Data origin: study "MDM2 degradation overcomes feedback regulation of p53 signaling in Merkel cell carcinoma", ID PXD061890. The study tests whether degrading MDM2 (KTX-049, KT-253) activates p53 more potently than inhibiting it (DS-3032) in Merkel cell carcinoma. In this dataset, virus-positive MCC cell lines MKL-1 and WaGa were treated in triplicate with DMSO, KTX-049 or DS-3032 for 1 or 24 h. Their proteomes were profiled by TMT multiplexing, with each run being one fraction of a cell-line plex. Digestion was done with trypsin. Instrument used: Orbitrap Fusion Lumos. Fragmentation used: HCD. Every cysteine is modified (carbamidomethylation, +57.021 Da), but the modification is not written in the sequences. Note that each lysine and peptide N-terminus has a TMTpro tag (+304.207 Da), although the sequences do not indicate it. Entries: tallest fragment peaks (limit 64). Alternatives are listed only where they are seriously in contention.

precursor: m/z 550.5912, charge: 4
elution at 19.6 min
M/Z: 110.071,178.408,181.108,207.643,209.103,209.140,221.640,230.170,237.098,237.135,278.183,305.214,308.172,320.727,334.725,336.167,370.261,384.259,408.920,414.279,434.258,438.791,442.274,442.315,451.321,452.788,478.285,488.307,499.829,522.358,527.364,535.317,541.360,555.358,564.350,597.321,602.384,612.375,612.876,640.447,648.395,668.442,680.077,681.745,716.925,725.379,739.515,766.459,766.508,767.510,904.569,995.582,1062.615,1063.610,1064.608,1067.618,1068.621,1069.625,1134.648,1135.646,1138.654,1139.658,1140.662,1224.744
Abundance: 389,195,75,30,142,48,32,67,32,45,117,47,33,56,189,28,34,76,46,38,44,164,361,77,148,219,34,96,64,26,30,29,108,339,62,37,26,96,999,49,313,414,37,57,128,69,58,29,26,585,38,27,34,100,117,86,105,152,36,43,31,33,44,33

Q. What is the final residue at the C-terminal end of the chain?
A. Residue: lysine (K).

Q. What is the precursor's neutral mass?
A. With 1.00728 as the proton mass, (m/z − 1.00728) × 4 = 2198.336 Da.

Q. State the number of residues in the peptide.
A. Residue count: 11.

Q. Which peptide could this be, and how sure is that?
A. HLLVHAPEDKK, very high, 99%

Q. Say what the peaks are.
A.
110.071 imm. H
181.108 HA-28 internal
209.103 HA internal
209.140 VH-28 internal
221.640 b1^2
237.135 VH internal
278.183 b2^2
305.214 intact tag
308.172 VHA internal
334.725 b3^2
384.259 b4^2
408.920 y5^3
414.279 a1
442.274 b1
442.315 y2^2
451.321 y1
452.788 b5^2
478.285 y7^3
488.307 b6^2
499.829 y3^2
527.364 a2
555.358 b2
564.350 y4^2
612.876 y5^2
640.447 a3
648.395 y6^2
668.442 b3
716.925 y7^2
739.515 a4
766.459 y8^2
767.510 b4
904.569 b5
1224.744 y5

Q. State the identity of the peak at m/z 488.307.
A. The peak at m/z 488.307 belongs to b6^2, i.e. the first 6 residues (HLLVHA), charge 2+.

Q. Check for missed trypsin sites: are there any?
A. Cleavage did not occur after K10; the total is 1.

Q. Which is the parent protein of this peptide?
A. ATP-citrate synthase (ACLY, P53396), residues 168 to 178.